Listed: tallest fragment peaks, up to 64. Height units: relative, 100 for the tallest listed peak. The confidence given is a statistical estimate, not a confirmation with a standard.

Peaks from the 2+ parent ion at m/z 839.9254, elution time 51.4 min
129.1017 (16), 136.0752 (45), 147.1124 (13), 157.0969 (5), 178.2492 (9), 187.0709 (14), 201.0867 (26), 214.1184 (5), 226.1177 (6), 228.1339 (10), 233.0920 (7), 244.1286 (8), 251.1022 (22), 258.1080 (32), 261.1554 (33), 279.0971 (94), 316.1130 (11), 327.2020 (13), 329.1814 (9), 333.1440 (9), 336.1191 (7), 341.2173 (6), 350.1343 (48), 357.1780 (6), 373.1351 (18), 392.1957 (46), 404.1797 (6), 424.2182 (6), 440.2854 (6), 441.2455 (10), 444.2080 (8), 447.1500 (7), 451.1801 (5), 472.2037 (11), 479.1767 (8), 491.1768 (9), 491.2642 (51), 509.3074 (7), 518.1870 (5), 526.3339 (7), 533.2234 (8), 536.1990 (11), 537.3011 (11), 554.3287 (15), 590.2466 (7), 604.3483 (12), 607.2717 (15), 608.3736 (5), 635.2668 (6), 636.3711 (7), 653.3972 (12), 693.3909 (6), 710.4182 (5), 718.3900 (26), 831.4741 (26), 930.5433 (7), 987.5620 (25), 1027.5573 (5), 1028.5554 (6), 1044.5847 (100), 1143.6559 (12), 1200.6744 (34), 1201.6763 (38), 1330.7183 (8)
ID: YDAEGVGGVLNIVMNK
Reliability: very high
Modifications: none
Monoisotopic mass: 1677.8396 Da
Explained intensity: 81%
Cleavages seen: 14 of 15
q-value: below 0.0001
Order taken from the database: Y1-D2
Fragment ions: 147.1124 y1, 261.1554 y2, 392.1957 y3, 491.2642 y4, 604.3483 y5, 718.3900 y6, 831.4741 y7, 930.5433 y8, 987.5620 y9, 1044.5847 y10, 1143.6559 y11, 1200.6744 y12, 279.0971 b2, 350.1343 b3, 479.1767 b4, 536.1990 b5, 635.2668 b6, 129.1017 y1-H2O, 244.1286 y2-NH3, 1027.5573 y10-NH3, 518.1870 b5-H2O, 251.1022 a2, 451.1801 a4, 607.2717 a6, 157.0969 int GV, 187.0709 int DA, 201.0867 int AE, 214.1184 int GVG, 228.1339 int LN, 258.1080 int AEG, 316.1130 int DAE, 327.2020 int VLN, 341.2173 int LNI, 357.1780 int AEGV, 373.1351 int DAEG, 440.2854 int VLNI, 136.0752 Y immonium, 1028.5554 y10-NH3 13C, 1201.6763 y12 13C

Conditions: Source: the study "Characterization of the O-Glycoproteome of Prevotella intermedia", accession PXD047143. organism=Prevotella intermedia ATCC 25611 = DSM 20706. The sample: strain: ATCC 25611. Digestion: trypsin. Run on Orbitrap Fusion Lumos.